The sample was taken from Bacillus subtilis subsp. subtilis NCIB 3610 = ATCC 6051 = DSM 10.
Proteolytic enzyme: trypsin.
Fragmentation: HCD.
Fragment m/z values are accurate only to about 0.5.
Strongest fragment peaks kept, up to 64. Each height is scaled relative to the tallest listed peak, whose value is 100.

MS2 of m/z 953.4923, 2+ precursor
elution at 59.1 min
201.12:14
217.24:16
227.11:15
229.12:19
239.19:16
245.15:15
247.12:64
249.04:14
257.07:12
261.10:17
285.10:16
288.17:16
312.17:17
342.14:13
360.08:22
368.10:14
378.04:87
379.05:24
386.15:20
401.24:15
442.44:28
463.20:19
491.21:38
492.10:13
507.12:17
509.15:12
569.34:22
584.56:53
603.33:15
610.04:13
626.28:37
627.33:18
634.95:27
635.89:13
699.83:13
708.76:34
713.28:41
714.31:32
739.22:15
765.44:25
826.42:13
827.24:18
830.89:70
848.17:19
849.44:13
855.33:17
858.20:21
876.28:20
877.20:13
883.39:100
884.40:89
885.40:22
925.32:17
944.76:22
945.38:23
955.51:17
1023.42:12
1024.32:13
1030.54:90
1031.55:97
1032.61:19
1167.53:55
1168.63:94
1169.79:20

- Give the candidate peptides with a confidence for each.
  MDMLFTHFGLSGPAILR, near certain

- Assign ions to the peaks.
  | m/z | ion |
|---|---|
| 883.39 | y(9) |
| 1030.54 | y(10) |
| 378.04 | b(3) |
| 830.89 | y(15) 2+ |
| 247.12 | b(2) |
| 1167.53 | y(11) |
| 584.56 | y(11) 2+ |
| 713.28 | y(7) |
| 491.21 | b(4) |
| 626.28 | y(6) |
| 708.76 | y(13) 2+ or b(13)-H2O 2+ |
| 442.44 | y(9) 2+ |
| 634.95 | y(12) 2+ |
| 379.05 | b(3) isotope |
| 569.34 | y(5) |
| 360.08 | b(3)-H2O |
| 858.20 | b(7)-H2O |
| 876.28 | b(7) |
| 463.20 | a(4) |
| 848.17 | a(7) |
| 229.12 | b(2)-H2O |
| 627.33 | y(6) isotope |
| 288.17 | y(2) |
| 401.24 | y(3) |
| 739.22 | b(6) |
| 826.42 | y(8) |
| 492.10 | b(4) isotope |
| 877.20 | b(7) isotope |
| 1023.42 | b(8) |

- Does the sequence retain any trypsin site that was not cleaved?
  None were missed.

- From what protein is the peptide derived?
  Uncharacterized protein YtfP (ytfP, Q795R8), residues 236 to 252.

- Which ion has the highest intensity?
  Assignment for m/z 883.39: y(9), i.e. the last 9 residues (GLSGPAILR), charge 1+.